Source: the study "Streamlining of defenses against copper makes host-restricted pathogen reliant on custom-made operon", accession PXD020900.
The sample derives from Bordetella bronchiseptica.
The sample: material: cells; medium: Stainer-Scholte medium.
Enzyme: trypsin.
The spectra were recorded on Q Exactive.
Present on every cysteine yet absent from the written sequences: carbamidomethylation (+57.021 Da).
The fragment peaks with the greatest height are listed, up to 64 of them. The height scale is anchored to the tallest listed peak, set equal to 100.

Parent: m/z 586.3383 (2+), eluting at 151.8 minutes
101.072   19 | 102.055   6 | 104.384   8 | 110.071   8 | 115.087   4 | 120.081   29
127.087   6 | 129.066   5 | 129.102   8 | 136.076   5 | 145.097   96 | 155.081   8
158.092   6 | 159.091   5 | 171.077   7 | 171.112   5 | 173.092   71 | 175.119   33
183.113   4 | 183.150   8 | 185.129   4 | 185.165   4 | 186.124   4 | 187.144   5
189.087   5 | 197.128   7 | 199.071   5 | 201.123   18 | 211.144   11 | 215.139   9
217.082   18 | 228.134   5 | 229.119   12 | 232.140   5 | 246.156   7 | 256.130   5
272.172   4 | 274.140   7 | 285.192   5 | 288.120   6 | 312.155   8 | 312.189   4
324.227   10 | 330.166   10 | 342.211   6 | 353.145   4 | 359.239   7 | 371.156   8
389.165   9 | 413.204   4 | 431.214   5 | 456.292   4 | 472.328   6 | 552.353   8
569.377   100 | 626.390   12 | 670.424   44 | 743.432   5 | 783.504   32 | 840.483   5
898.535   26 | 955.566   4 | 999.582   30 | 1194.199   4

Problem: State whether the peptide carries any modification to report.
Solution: The answer is no.

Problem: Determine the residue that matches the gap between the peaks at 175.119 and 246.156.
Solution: The gap comes to 71.037. The residue that fits is alanine (A), residue mass 71.037.

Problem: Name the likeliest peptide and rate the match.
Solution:
  TATDLTPLLAR	0.99

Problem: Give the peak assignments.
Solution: 145.097: a2, 155.081: b2-H2O, 158.092: y1-NH3, 173.092: b2, 175.119: y1, 183.150: internal PL-CO, 185.129: internal LA, 187.144: internal LT-CO, 189.087: internal TD-CO, 197.128: internal LT-H2O, 199.071: internal TD-H2O, 201.123: internal DL-CO, 211.144: internal PL, 215.139: internal LT, 217.082: internal TD, 229.119: internal DL, 246.156: y2, 256.130: b3-H2O, 274.140: b3, 285.192: y5 2+, 288.120: internal ATD, 312.155: internal TDL-H2O, 312.189: internal LTP, 324.227: internal PLL, 330.166: internal TDL, 342.211: y3-NH3, 359.239: y3, 371.156: b4-H2O, 389.165: b4, 431.214: internal TDLT, 472.328: y4, 552.353: y5-NH3, 569.377: y5, 670.424: y6, 783.504: y7, 898.535: y8, 999.582: y9

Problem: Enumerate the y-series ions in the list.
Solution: y1, y2, y3, y4, y5, y6, y7, y8 and y9.

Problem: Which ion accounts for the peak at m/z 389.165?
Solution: The peak at m/z 389.165 is assigned to b4, which represents the first 4 residues (TATD), charge 1+.